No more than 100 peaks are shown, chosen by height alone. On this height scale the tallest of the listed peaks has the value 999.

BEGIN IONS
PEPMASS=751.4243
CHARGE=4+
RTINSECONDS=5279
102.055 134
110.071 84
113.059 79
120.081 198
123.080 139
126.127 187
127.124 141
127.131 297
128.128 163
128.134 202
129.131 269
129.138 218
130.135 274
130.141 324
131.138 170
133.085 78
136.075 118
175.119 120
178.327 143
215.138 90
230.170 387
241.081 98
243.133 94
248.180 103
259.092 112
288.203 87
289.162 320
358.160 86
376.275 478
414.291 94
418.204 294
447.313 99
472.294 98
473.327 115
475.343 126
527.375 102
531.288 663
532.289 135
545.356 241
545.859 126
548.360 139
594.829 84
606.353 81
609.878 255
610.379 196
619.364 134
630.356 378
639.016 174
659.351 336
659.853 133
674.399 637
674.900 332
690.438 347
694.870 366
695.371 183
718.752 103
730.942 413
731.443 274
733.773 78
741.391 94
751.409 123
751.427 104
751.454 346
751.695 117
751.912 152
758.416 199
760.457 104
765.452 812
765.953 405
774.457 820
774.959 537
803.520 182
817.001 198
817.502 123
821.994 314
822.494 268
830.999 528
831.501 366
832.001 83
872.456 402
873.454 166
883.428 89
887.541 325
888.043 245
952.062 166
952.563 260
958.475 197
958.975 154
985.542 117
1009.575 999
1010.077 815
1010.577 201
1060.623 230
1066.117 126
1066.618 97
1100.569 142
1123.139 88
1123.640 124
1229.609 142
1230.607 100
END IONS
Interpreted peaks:
102.06  immonium E
120.08  immonium F
126.13  reporter ion
127.12  reporter ion
127.13  reporter ion
128.13  reporter ion
128.13  reporter ion
129.13  reporter ion
129.14  reporter ion
130.14  reporter ion
130.14  reporter ion
131.14  reporter ion
175.12  y1
215.14  internal EI-CO
230.17  cleaved tag
241.08  internal EE-H2O
243.13  internal EI
259.09  internal EE
289.16  y2
358.16  internal LED
418.20  y3
472.29  b2
531.29  y4
532.29  y4 isotope
545.36  b5 2+
545.86  b5 2+ isotope
609.88  b6 2+
610.38  b6 2+ isotope
619.36  b3
630.36  y5
674.40  b7 2+
674.90  b7 2+ isotope
730.94  b8 2+
731.44  b8 2+ isotope
741.39  y6-NH3
751.43  precursor 4+
758.42  y6
765.45  b9-H2O 2+
765.95  b9-H2O 2+ isotope
774.46  b9 2+
774.96  b9 2+ isotope
821.99  b10-H2O 2+
822.49  b10-H2O 2+ isotope
831.00  b10 2+
831.50  b10 2+ isotope
832.00  b10 2+ 2nd isotope
872.46  y7
873.45  y7 isotope
887.54  b11 2+
888.04  b11 2+ isotope
952.06  b12 2+
952.56  b12 2+ isotope
985.54  y8
1009.58  b13 2+
1010.08  b13 2+ isotope
1010.58  b13 2+ 2nd isotope
1066.12  b14 2+
1066.62  b14 2+ isotope
1100.57  y9
1123.14  b15 2+
1123.64  b15 2+ isotope
1229.61  y10
1230.61  y10 isotope
First choice: (tmt)-ELFLK(tmt)EEISLLEDLNQVIENR
Confidence in the match: 98%
Competing matches: none
Mods: a TMT 6/10/11-plex tag on the N-terminus and a TMT 6/10/11-plex tag on K5 | Elemental formula: C129[13C]8H226N30[15N]2O42 | Precursor error: -2.0 ppm | Intensity explained: 74% | Backbone bonds with an ion: 18 of 20 | Measured neutral mass: 3001.668 Da

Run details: The sample material stems from Mus musculus. Experimental condition: strain: C57BL/6J; material: quadriceps muscle; extract: TiO2 phosphopeptide enrichment (acetyl-lysine flow-through); sex: female; mixed groups: young, aged, aged + Corylin, pooled reference. Protein cleavage by trypsin. Instrument: Orbitrap Fusion Lumos.